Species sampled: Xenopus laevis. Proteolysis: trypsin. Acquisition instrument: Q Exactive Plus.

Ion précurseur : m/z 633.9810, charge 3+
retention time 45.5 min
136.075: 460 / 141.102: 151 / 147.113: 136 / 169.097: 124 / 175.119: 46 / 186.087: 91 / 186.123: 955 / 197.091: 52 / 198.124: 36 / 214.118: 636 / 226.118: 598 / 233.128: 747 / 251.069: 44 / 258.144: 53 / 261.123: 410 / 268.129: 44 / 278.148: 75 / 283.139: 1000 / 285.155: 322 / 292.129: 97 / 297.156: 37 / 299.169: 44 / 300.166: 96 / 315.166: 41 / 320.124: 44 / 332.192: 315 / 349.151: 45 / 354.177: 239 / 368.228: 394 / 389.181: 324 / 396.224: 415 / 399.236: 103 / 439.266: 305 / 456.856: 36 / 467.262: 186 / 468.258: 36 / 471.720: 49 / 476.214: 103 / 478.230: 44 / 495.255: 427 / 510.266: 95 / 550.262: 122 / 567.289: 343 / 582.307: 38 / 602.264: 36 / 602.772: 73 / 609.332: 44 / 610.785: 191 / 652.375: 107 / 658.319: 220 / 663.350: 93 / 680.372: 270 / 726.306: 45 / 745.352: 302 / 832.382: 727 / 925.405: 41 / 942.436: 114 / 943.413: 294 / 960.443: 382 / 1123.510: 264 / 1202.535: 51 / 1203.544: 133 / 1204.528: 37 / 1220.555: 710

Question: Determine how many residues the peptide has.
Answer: Peptide length = 17 residues.

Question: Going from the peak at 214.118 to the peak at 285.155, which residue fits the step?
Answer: The observed gap, 71.037, agrees with the residue mass of alanine (A), 71.037.

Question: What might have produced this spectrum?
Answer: NVAPQGIPYQSSYYGQK
Conf.: 0.99
Runners-up: none in contention

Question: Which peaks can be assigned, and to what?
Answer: 136.075 (imm(Y)); 141.102 (int. AP-CO); 147.113 (y_1); 169.097 (int. AP); 186.087 (int. QG); 186.123 (a_2); 197.091 (b_2-NH3); 198.124 (int. PQ-CO); 214.118 (b_2); 226.118 (int. PQ); 233.128 (int. PY-CO); 258.144 (y_2-NH3); 261.123 (int. PY); 268.129 (b_3-NH3); 283.139 (int. PQG); 285.155 (b_3); 292.129 (int. YQ); 297.156 (int. APQ); 299.169 (int. QGI); 315.166 (y_3-NH3); 332.192 (y_3); 349.151 (int. YGQ); 354.177 (int. APQG); 389.181 (int. PYQ); 396.224 (int. VAPQ); 471.720 (y_8-H2O(2+)); 476.214 (int. PYQS); 478.230 (y_4-NH3); 495.255 (y_4); 510.266 (b_5); 550.262 (b_6-NH3); 567.289 (b_6); 602.264 (y_10-NH3(2+)); 610.785 (y_10(2+)); 652.375 (a_7); 658.319 (y_5); 663.350 (b_7-NH3); 680.372 (b_7); 726.306 (int. PYQSSY); 745.352 (y_6); 832.382 (y_7); 942.436 (y_8-H2O); 943.413 (y_8-NH3); 960.443 (y_8); 1123.510 (y_9); 1202.535 (y_10-H2O); 1220.555 (y_10)